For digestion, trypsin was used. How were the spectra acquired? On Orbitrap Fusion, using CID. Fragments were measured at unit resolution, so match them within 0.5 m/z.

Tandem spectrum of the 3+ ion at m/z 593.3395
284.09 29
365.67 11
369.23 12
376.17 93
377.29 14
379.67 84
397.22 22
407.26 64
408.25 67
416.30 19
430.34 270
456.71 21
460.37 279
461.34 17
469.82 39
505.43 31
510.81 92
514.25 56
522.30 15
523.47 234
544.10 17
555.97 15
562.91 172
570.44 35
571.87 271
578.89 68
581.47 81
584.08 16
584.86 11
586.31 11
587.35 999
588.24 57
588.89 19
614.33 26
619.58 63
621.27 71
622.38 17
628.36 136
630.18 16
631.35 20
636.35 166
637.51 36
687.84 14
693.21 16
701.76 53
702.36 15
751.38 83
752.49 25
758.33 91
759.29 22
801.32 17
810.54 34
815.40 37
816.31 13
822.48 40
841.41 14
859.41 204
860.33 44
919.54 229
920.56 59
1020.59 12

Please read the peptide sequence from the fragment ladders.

Since the precursor at m/z 593.3395 has charge 3+, its neutral mass is 1776.997 Da.

y fragments, read from the C-terminus, starting with one water and one proton (19.018):
y1 376.17: +357.15 = K(+229.16)
y2 523.47: +147.30 = F
y3 636.35: +112.88 = L/I
y4 751.38: +115.03 = D
y5 822.48: +71.10 = A
y6 919.54: +97.06 = P
MH+ exceeds the last y ion by 858.46, corresponding to a gap (residues unknown)

From a start of one proton (1.007), the b ions read from the N-terminal end:
b? 621.27: +620.26 = a gap (residues unknown)
b? 758.33: +137.06 = H
b? 859.41: +101.08 = T

That gives <gap 620.26>HTPADLFK(tmt); these steps do not settle the rest. Any L could be I.

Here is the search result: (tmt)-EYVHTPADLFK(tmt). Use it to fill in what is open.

The gap of 620.26 is (tmt)-EYV, calculated 620.337.
Whole peptide: calculated 1776.982 Da, measured 1776.997.

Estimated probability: 0.99
Labelled peaks: y1 at 376.17; y2 at 523.47; y3 at 636.35; y4 at 751.38; y5 at 822.48; y6 at 919.54; y6 2+ at 460.37; y7 2+ at 510.81; b3 at 621.27; b4 at 758.33; b4 2+ at 379.67; b5 at 859.41; b5 2+ at 430.34; b7 2+ at 514.25; b8 2+ at 571.87; b9 2+ at 628.36; y8-H2O 2+ at 570.44; b6-H2O 2+ at 469.82; b8-H2O 2+ at 562.91; prec-H2O 3+ at 587.35; y1 M+1 at 377.29; b3 M+1 at 622.38; y3 M+1 at 637.51; y4 M+1 at 752.49; b4 M+1 at 759.29; b5 M+1 at 860.33; y6 M+1 at 920.56